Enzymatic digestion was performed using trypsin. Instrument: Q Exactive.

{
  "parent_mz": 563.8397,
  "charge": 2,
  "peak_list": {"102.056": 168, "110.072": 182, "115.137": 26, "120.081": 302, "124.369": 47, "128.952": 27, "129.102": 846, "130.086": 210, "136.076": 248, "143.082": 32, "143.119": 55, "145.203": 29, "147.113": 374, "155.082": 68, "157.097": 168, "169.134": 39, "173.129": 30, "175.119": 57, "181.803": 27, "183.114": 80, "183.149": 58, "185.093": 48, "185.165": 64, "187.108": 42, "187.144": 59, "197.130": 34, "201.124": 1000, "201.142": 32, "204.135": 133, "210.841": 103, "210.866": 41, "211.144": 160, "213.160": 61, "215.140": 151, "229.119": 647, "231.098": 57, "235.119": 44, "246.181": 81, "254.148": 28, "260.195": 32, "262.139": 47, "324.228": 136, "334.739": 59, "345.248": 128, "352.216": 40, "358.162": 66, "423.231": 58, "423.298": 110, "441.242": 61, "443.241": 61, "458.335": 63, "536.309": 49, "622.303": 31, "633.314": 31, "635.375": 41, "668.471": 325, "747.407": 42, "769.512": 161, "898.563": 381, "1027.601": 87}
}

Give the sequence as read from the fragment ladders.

In neutral form, the 2+ precursor at m/z 563.8397 has a mass of 1125.665 Da.

We read the y series from the C-terminus, starting from water plus a proton (19.018):
y1 147.113: +128.095 = K
y2 246.181: +99.068 = V
y3 345.248: +99.067 = V
y4 458.335: +113.087 = L/I
y6 668.471: +210.136 = possibly L/I + P (order not shown)
y7 769.512: +101.041 = T
y8 898.563: +129.051 = E
y9 1027.601: +129.038 = E
From the final y ion to the full peptide (MH+): 99.07 = V

Starting from a proton (1.007), the b series reads from the N-terminus:
b2 229.119: +228.112 = possibly D + L/I, or E + V, or M + P (order not shown)
b3 358.162: +129.043 = E

That gives VEET<210.136>LVVK; these steps do not settle the rest. Read L as L or I.

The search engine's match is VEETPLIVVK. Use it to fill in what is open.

PL accounts for the 210.136 gap (calc. 210.137).
Calculated mass 1125.665 Da; observed 1125.665 Da.

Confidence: 99%
Ions assigned:
* 147.113 = y1
* 246.181 = y2
* 345.248 = y3
* 458.335 = y4
* 668.471 = y6
* 334.739 = y6(2+)
* 769.512 = y7
* 898.563 = y8
* 1027.601 = y9
* 229.119 = b2
* 358.162 = b3
* 129.102 = y1-18
* 130.086 = y1-17
* 201.124 = a2
* 183.149 = int. PL-28
* 185.165 = int. IV-28
* 211.144 = int. PL
* 213.160 = int. IV
* 231.098 = int. ET
* 324.228 = int. PLI
* 423.298 = int. PLIV
* 102.056 = Imm-E